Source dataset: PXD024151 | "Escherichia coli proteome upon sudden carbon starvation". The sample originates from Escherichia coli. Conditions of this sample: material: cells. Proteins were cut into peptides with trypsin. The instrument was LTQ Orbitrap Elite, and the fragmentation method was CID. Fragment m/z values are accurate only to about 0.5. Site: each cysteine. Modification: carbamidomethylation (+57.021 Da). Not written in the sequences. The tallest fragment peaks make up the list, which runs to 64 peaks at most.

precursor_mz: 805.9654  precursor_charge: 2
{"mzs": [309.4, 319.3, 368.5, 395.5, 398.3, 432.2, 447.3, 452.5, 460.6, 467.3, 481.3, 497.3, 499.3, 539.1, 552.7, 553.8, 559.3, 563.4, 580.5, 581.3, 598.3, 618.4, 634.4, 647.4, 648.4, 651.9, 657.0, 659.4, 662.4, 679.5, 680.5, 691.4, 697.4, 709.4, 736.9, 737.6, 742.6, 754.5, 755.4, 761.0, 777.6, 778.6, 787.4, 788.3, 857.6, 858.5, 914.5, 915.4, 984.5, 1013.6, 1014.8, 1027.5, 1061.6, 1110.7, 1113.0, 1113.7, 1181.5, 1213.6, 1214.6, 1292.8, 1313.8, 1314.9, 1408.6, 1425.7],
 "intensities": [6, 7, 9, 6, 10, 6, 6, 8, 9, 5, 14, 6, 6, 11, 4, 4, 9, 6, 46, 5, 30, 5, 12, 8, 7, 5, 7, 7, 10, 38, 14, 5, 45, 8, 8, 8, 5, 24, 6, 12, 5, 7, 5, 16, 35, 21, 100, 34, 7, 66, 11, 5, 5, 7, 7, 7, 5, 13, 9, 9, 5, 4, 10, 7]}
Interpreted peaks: 319.3 y3 +DGK, 647.4 y7, 857.6 y9 +PI, 914.5 y10 +G, 1013.6 y11 +V, 1213.6 y13 +TV, 657.0 y14²⁺ +V, 1425.7 y15 +L, 777.6 y16²⁺ +Q, 398.3 b4, 499.3 b5 +T, 598.3 b6 +V, 697.4 b7 +V, 754.5 b8 +G, 1292.8 b14, 481.3 b5-H2O, 580.5 b6-H2O, 679.5 b7-H2O, 737.6 b8-NH3, 755.4 b8 M+1, 858.5 y9 M+1, 915.4 y10 M+1, 1214.6 y13 M+1
Peptide call: GQLVTVVGPITGAVDGK (0.99)
Formula: C71H123N19O23; Monoisotopic mass: 1609.9039 Da; Error: +7.6 ppm; Explained intensity: 65%; Bonds covered: 10 of 16; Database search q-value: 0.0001; From protein: Uncharacterized lipoprotein YeaY (yeaY, P0AA91); Location: 112-128; Organism: Escherichia coli